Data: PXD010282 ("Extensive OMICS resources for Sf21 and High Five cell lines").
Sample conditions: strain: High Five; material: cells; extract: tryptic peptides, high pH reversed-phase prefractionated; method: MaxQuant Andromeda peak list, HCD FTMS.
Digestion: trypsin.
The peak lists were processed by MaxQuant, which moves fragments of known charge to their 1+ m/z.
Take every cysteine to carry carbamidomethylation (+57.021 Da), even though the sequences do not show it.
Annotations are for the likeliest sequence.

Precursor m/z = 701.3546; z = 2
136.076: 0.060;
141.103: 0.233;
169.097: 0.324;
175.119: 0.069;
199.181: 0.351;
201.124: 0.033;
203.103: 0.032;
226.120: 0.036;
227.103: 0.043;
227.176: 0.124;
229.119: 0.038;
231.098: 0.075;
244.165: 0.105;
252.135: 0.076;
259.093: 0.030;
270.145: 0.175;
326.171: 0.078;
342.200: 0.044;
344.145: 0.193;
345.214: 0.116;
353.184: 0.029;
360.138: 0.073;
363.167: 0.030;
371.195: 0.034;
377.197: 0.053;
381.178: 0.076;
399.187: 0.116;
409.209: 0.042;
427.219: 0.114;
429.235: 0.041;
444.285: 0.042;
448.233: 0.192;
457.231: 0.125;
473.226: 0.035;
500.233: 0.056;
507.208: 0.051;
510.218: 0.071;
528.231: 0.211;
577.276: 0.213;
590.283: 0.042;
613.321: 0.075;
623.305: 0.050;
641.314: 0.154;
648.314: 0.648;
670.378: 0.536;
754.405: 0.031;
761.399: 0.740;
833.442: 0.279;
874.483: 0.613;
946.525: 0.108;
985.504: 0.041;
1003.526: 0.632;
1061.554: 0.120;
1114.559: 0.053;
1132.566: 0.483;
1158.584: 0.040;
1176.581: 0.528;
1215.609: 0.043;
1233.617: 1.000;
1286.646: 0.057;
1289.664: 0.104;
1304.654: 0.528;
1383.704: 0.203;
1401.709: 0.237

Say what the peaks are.
* 141.103 = a2
* 169.097 = b2
* 175.119 = y1
* 199.181 = LL-CO internal
* 203.103 = TE-CO internal
* 227.176 = LL internal
* 231.098 = TE internal
* 252.135 = b3-H2O
* 259.093 = EE internal
* 270.145 = b3
* 360.138 = TEE internal
* 371.195 = a4
* 377.197 = y3
* 381.178 = b4-H2O
* 399.187 = b4
* 429.235 = y8-NH3²⁺
* 448.233 = y4
* 473.226 = TEEL internal
* 500.233 = a5
* 510.218 = b5-H2O
* 528.231 = b5
* 577.276 = y5
* 613.321 = a6
* 623.305 = b6-H2O
* 641.314 = b6
* 648.314 = y6
* 754.405 = b7
* 761.399 = y7
* 874.483 = y8
* 1003.526 = y9
* 1114.559 = y10-H2O
* 1132.566 = y10
* 1215.609 = y11-H2O
* 1233.617 = y11
* 1286.646 = y12-H2O
* 1304.654 = y12
* 1401.709 = parent

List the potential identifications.
1. PATEELLAEAAMR (confidence 0.99)

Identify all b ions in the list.
b2, b3, b4, b5, b6 and b7.